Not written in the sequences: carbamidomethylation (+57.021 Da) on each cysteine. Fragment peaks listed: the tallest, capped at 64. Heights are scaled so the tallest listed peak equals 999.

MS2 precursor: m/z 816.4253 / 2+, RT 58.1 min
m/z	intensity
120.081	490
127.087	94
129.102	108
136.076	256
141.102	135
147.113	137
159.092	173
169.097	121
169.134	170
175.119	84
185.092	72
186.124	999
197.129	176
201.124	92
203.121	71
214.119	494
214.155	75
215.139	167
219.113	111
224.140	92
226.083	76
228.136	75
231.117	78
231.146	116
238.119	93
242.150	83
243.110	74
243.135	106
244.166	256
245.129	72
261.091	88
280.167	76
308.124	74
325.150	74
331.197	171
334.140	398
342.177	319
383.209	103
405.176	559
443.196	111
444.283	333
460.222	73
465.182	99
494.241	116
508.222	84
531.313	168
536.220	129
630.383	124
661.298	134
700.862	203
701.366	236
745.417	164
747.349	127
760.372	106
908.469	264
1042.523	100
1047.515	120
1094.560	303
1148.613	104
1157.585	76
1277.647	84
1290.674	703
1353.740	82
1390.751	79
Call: NVQPVWYDVSLSPK
Reliability: 99%
Runners-up: nothing close
Theoretical neutral mass: 1630.8355 Da | Matched intensity: 58% | Backbone bonds with an ion: 11 of 13 | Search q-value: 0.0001 | Measured neutral mass: 1630.836 Da | Residues the ladder does not order: N1-V2, P4-V5
Matched peaks: 129.10: y1-H2O, 136.08: immonium Y, 147.11: y1, 159.09: immonium W, 169.13: internal PV-CO, 185.09: internal SP, 186.12: a2, 197.13: internal PV, 201.12: internal SL, 214.12: b2, 228.14: internal VQ, 244.17: y2, 325.15: b3-NH3, 331.20: y3, 342.18: b3, 383.21: internal PVW, 444.28: y4, 531.31: y5, 630.38: y6, 661.30: internal PVWYD, 700.86: y12-H2O^2+, 701.37: y12-H2O^2+ isotope, 745.42: y7, 760.37: internal PVWYDV, 908.47: y8, 1094.56: y9, 1290.67: y11

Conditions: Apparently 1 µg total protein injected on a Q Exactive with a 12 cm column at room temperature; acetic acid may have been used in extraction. Peptides were generated by digestion with trypsin. The peptide ions were fragmented by HCD.